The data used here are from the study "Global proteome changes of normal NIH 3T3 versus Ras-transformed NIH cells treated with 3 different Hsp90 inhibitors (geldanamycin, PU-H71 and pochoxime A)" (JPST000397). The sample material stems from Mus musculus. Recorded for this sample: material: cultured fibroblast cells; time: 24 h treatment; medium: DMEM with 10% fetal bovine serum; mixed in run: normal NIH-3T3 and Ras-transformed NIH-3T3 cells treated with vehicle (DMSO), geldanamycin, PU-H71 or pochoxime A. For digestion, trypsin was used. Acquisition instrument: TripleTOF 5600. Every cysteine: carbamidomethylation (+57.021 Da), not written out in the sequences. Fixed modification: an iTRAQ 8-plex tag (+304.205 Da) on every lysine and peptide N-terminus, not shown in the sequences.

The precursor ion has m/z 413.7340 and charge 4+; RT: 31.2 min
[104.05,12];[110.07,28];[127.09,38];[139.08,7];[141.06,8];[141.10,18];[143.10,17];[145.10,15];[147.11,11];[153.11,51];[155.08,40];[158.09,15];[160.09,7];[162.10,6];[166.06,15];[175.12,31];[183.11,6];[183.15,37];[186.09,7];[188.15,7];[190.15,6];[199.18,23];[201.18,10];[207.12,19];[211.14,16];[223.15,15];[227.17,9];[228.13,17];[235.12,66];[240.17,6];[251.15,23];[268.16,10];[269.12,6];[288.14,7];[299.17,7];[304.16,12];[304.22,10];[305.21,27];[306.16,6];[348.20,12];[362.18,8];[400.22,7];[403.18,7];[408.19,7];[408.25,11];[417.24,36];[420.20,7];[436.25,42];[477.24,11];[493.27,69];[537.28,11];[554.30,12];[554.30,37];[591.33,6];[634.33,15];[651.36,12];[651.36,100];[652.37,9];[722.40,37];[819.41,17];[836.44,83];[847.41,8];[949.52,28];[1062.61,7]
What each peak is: 175.12 -> y1 +R, 304.16 -> y2 +E, 417.24 -> y3 +L, 554.30 -> y4 +H, 651.36 -> y5 +P, 722.40 -> y6 +A, 836.44 -> y7 +N, 949.52 -> y8 +I, 1062.61 -> y9 +L, 436.25 -> b1 +M, 493.27 -> b2 +G, 158.09 -> y1-NH3, 400.22 -> y3-NH3, 537.28 -> y4-NH3, 634.33 -> y5-NH3, 819.41 -> y7-NH3, 408.25 -> a1, 127.09 -> GP-CO internal, 155.08 -> GP internal, 183.15 -> PL-CO internal, 186.09 -> NA internal, 199.18 -> LI-CO internal, 207.12 -> PH-CO internal, 211.14 -> PL internal, 223.15 -> HL-CO internal, 227.17 -> LI internal, 228.13 -> IN internal, 235.12 -> PH internal, 251.15 -> HL internal, 268.16 -> GPL internal, 299.17 -> INA internal, 306.16 -> APH internal, 348.20 -> PHL internal, 420.20 -> NAPH internal, 477.24 -> PHLE internal, 104.05 -> imm(M), 110.07 -> imm(H)
Ranking:
- MGPLINAPHLER, probability 0.99
Molecular formula: C66[13C]7H122N21[15N]O19S | Theoretical neutral mass: 1650.9183 Da | Precursor error: -6.9 ppm | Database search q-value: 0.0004 | From protein: 4-trimethylaminobutyraldehyde dehydrogenase (Aldh9a1, Q9JLJ2) | Organism: Mus musculus | Observed mass: 1650.907 Da